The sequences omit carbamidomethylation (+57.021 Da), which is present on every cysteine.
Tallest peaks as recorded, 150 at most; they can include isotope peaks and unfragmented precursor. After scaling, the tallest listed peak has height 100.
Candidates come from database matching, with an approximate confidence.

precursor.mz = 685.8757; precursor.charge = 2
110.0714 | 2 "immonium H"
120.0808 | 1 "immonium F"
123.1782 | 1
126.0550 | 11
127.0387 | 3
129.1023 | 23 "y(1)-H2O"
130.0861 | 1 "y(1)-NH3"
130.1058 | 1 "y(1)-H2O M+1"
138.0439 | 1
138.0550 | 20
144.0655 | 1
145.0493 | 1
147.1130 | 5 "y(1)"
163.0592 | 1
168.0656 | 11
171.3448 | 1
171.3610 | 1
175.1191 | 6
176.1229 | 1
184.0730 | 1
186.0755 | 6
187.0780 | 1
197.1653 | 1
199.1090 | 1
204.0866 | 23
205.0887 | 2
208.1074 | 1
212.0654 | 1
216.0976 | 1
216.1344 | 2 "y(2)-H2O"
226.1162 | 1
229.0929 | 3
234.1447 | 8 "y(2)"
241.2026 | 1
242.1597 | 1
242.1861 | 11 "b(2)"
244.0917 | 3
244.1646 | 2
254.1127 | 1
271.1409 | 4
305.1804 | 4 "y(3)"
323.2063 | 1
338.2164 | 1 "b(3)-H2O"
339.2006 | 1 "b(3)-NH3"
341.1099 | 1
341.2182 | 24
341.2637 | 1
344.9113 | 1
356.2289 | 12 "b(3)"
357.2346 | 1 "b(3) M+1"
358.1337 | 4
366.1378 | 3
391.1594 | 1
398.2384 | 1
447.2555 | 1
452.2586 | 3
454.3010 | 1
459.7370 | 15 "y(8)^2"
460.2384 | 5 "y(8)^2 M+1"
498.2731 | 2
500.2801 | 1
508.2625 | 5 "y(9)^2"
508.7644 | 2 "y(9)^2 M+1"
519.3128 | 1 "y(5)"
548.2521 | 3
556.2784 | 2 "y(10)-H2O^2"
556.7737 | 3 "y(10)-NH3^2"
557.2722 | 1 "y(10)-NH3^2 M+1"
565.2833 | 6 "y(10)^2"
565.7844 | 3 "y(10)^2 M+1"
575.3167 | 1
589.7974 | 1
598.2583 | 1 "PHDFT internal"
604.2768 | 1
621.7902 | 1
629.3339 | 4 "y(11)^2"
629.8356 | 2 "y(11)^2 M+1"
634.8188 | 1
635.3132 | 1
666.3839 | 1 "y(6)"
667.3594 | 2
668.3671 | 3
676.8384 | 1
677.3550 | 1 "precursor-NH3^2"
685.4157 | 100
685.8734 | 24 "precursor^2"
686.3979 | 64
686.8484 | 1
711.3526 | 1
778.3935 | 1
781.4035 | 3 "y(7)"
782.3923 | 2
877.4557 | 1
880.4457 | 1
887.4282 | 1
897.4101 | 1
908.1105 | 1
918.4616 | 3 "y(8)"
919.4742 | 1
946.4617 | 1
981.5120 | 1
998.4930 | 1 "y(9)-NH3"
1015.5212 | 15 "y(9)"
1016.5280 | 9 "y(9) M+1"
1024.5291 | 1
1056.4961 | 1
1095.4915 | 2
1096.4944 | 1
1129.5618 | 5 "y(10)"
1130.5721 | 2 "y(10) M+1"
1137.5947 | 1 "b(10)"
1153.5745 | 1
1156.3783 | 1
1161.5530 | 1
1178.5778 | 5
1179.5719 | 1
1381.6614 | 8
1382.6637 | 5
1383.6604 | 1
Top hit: LKNPHDFTIASK (almost certain, 99%)
Elemental formula: C62H99N17O18
Precursor mass error: +1.1 ppm
Matched intensity: 34%
Cleavages seen: 10 of 11
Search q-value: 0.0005
Neutral mass: 1369.737 Da

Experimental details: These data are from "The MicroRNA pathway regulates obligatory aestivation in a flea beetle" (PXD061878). organism=Psylliodes chrysocephalus. Conditions of this sample: material: whole body, adult females (pool of 4). The proteins were cleaved with trypsin. These are HCD spectra acquired on Q Exactive.